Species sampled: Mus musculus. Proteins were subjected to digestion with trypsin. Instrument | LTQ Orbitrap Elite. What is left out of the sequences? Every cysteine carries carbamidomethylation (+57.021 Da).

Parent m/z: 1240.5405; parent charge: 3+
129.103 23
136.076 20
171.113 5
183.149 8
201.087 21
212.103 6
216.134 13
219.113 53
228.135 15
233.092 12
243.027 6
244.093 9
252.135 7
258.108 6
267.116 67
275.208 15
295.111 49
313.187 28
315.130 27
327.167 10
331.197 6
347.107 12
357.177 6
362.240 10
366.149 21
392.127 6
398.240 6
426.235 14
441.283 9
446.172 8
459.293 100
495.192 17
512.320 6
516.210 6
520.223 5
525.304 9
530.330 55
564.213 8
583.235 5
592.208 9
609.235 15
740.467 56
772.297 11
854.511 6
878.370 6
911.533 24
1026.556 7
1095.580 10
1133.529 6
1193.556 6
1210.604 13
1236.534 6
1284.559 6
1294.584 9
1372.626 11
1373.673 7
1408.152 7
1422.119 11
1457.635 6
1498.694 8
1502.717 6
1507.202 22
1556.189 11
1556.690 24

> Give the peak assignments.
275.208	y2+ +KK
362.240	y3+ +S
459.293	y4+ +P
530.330	y5+ +A
740.467	y7+ +PI
854.511	y8+ +N
911.533	y9+ +G
1026.556	y10+ +D
1193.556	y11+ +S(ph)
1556.189	y28++
295.111	b2+ +YM
366.149	b3+ +A
495.192	b4+ +E
609.235	b5+ +N
878.370	b8+ +PTA
1133.529	b11+ +GVV
129.103	y1-H2O+
441.283	y4-H2O+
512.320	y5-H2O+
1095.580	y11-H3PO4+
1210.604	y12-H3PO4+
1373.673	y13-H3PO4+
1502.717	y14-H3PO4+
1294.584	y23-H3PO4++
1408.152	y26-H3PO4++
1507.202	y28-H3PO4++
592.208	b5-NH3+
1372.626	b13-H2O+
267.116	a2+
201.087	internal-AE
212.103	internal-NP
216.134	internal-SK
228.135	internal-VQ
244.093	internal-EN
258.108	internal-QE
313.187	internal-PSK
315.130	internal-AEN
327.167	internal-PTAG
357.177	internal-VQE
426.235	internal-PTAGV
446.172	internal-MAEN
525.304	internal-PTAGVV
136.076	imm(Y)
1556.690	y28++ 13C

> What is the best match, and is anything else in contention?
#1 YMAENPTAGVVQEEEEDNLEYDS(ph)DGNPIAPSKK | very strong, 99%

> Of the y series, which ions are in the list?
y2, y3, y4, y5, y7, y8, y9, y10, y11 and y28.

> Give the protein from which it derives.
ATP-dependent RNA helicase DDX42 (Ddx42, Q810A7), residues 163 to 195.

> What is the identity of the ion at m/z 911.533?
The identity of the m/z 911.533 peak is y9+: the last 9 residues (GNPIAPSKK), charge 1+.

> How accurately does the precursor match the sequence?
The deviation from the calculated m/z of 1240.5363 is +3.4 ppm.